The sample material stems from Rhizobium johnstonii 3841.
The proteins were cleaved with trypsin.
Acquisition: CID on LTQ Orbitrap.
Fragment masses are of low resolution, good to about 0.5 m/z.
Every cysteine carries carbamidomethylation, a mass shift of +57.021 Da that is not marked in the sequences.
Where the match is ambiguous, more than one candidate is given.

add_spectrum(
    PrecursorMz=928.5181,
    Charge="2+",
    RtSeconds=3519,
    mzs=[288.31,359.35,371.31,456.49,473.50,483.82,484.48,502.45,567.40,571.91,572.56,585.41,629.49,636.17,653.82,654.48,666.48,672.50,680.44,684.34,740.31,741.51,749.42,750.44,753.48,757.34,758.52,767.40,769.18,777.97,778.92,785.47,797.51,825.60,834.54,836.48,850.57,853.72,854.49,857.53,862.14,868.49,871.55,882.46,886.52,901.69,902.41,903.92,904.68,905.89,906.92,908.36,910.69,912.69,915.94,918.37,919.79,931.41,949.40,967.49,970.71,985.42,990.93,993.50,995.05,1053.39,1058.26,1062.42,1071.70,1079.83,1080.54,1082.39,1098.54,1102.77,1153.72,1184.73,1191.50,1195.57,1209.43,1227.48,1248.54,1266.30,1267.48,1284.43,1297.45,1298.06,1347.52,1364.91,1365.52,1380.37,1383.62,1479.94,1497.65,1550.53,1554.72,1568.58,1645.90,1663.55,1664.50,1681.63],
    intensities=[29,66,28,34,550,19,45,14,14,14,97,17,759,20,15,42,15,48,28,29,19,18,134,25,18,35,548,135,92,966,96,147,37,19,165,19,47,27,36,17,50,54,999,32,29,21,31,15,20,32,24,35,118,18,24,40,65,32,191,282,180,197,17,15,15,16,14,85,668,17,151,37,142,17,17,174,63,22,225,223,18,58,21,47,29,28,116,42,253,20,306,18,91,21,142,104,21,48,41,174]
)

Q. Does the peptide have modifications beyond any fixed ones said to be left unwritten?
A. No modifications to list.

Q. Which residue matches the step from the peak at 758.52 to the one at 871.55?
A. Measured gap 113.03 versus residue mass 113.08: a match to leucine or isoleucine (L/I).

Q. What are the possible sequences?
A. STLPCLITVLEGVNAIR
P(correct): 99%
Also possible: nothing close

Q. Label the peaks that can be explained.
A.
288.31 → y2
359.35 → y3
473.50 → y4
572.56 → y5
629.49 → y6
758.52 → y7
871.55 → y8
970.71 → y9
1071.70 → y10
1184.73 → y11
1554.72 → y14
777.97 → y14 2+
834.54 → y15 2+
672.50 → b6
785.47 → b7
886.52 → b8
985.42 → b9
1098.54 → b10
1227.48 → b11
1383.62 → b13
1497.65 → b14
854.49 → y8-NH3
769.18 → y14-H2O 2+
654.48 → b6-H2O
767.40 → b7-H2O
868.49 → b8-H2O
967.49 → b9-H2O
1080.54 → b10-H2O
371.31 → a4
757.34 → a7
919.79 → prec-H2O 2+

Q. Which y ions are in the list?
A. y2, y3, y4, y5, y6, y7, y8, y9, y10, y11, y14 and y15.

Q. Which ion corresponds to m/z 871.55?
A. At m/z 871.55 the ion is y8, which denotes the last 8 residues (LEGVNAIR), charge 1+.